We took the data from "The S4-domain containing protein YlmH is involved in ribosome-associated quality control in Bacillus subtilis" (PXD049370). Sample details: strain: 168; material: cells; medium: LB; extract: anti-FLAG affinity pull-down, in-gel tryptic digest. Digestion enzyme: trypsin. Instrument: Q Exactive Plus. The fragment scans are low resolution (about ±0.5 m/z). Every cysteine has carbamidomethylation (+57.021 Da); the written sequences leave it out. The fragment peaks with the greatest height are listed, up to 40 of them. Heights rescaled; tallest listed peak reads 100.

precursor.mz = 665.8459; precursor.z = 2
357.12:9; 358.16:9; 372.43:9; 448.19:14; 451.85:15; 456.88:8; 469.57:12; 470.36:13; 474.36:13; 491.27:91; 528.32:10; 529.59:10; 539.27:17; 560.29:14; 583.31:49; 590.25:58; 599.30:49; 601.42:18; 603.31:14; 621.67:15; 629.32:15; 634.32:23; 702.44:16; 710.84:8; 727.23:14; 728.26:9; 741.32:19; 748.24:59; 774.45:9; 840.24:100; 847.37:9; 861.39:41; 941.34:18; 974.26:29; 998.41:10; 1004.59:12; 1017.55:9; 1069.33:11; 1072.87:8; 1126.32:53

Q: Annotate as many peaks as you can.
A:
491.27 y(5)
590.25 y(6)
748.24 y(8)
861.39 y(9)
974.26 y(10)
357.12 b(3)
470.36 b(4)
583.31 b(5)
741.32 b(7)
840.24 b(8)
941.34 b(9)
998.41 b(10)
1126.32 b(11)

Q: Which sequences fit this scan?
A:
- EQVILSAVTGQAD	very strong

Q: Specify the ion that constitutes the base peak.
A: The identity of the m/z 840.24 peak is b(8): the first 8 residues (EQVILSAV), charge 1+.

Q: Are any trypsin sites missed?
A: None present.